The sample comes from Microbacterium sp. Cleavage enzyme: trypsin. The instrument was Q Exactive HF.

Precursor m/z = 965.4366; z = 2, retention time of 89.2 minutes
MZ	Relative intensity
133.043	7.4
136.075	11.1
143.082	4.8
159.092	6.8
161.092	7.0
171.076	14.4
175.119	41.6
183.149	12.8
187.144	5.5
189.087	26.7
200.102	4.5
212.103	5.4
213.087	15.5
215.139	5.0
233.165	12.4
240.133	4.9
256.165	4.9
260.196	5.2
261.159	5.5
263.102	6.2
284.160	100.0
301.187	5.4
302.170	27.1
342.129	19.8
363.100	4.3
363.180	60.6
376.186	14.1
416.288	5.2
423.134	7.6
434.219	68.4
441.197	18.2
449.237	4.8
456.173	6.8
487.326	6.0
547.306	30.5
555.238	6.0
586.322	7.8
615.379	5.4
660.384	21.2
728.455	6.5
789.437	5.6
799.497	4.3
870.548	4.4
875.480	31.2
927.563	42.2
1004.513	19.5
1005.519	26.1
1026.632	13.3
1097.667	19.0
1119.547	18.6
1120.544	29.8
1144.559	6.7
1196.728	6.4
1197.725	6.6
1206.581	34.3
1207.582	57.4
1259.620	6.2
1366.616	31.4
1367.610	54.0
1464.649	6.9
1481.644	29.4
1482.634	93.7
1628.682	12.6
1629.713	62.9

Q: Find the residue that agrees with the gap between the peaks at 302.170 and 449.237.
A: Subtraction gives 147.067, which matches the residue mass of phenylalanine (F) (147.068).

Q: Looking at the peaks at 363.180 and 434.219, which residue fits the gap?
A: Spacing 71.039 -> alanine (A), residue mass 71.037.

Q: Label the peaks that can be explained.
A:
m/z 175.119: y1
m/z 363.180: y3
m/z 434.219: y4
m/z 547.306: y5
m/z 660.384: y6
m/z 875.480: y8
m/z 1004.513: y9
m/z 1119.547: y10
m/z 1206.581: y11
m/z 1366.616: y12
m/z 1481.644: y13
m/z 1628.682: y14
m/z 189.087: b2
m/z 302.170: b3
m/z 449.237: b4
m/z 171.076: b2-H2O
m/z 284.160: b3-H2O
m/z 161.092: a2
m/z 187.144: TI-CO internal
m/z 215.139: TI internal
m/z 233.165: IF-CO internal
m/z 261.159: IF internal
m/z 263.102: FD internal
m/z 363.100: DC[+57.0215]S internal
m/z 376.186: IFD internal
m/z 423.134: FDC[+57.0215] internal
m/z 133.043: immonium C(cam)

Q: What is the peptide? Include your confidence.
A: STIFDC[+57.0215]SDESQLLAGMR (secure)